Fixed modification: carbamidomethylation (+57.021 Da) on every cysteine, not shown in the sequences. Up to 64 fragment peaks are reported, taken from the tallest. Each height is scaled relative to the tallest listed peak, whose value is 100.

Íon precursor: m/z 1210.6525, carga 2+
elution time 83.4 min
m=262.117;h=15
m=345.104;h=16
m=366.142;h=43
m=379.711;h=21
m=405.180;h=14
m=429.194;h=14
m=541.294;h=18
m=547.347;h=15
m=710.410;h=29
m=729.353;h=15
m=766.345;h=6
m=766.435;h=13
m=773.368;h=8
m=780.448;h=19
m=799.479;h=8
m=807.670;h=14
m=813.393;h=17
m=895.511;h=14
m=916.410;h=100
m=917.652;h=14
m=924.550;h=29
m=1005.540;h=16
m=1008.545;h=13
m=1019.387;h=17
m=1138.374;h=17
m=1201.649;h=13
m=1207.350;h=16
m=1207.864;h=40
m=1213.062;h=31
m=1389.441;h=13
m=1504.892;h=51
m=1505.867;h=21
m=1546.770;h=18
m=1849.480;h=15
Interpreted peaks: 547.347 y(5), 710.410 y(6) +Y, 924.550 y(8) +TL, 1504.892 y(14), 541.294 b(5), 916.410 b(8) +EDM, 1201.649 p-H2O(2+)
Proposed peptide: VIEAQEDMPILSAVTLYSSLLK (0.60)

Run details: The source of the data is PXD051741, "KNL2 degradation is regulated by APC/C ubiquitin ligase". This sample is of Arabidopsis thaliana origin. Recorded for this sample: extract: IgG bead affinity purification, in-gel tryptic digest. The sample was digested using trypsin. Acquisition instrument: maXis.